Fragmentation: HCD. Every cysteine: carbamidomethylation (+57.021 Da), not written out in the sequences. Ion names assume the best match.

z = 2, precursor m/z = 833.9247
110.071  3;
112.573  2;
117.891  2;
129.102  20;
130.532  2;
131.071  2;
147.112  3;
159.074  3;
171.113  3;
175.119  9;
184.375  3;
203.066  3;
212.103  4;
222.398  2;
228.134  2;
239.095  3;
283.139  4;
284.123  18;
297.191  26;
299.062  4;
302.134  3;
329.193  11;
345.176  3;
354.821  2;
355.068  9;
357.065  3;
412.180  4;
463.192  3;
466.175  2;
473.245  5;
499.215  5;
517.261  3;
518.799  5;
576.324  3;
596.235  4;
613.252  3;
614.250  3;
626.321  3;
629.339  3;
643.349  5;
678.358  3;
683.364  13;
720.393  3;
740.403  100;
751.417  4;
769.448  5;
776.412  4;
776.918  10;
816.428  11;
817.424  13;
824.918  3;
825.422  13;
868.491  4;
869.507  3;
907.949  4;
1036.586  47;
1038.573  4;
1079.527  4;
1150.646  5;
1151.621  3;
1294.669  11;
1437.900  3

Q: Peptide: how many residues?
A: It has 18 residues.

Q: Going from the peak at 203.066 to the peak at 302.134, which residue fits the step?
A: The gap amounts to 99.068; the matching residue is valine (V) at residue mass 99.068.

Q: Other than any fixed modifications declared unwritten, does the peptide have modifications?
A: Yes, modified as follows: deamidation on N1.

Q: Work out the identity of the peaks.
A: y(8) (740.403), y(11) (1036.586), int. PAK (297.191), b(3)-H2O (284.123), y(15)^2 (683.364), prec-NH3^2 (825.422), y(14) (1294.669), y(3) (329.193), y(1) (175.119), y(11)^2 (518.799), b(6)-H2O (499.215), y(7) (643.349), y(12) (1150.646), y(5) (473.245), int. NP (212.103), y(9) (868.491), int. NPA (283.139), y(17)^2 (776.412), b(5)-H2O (412.180), b(3) (302.134), prec-H2O^2 (824.918), b(7)-NH3 (614.250), b(2) (203.066), b(7)-H2O (613.252), b(14)^2 (626.321), int. VA (171.113), int. VAG (228.134)

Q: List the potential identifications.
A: N(deam)SVAGSNPAKPGLGSPGR (0.99)

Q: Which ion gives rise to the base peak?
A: The peak at m/z 740.403 belongs to y(8), i.e. the last 8 residues (PGLGSPGR), charge 1+.

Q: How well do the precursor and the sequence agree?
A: Calculated m/z 833.9290 implies an error of -5.2 ppm.

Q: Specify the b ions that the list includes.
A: b2, b3 and b14.

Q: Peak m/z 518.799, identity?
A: m/z 518.799, ion y(11)^2, the last 11 residues (PAKPGLGSPGR), charge 2+.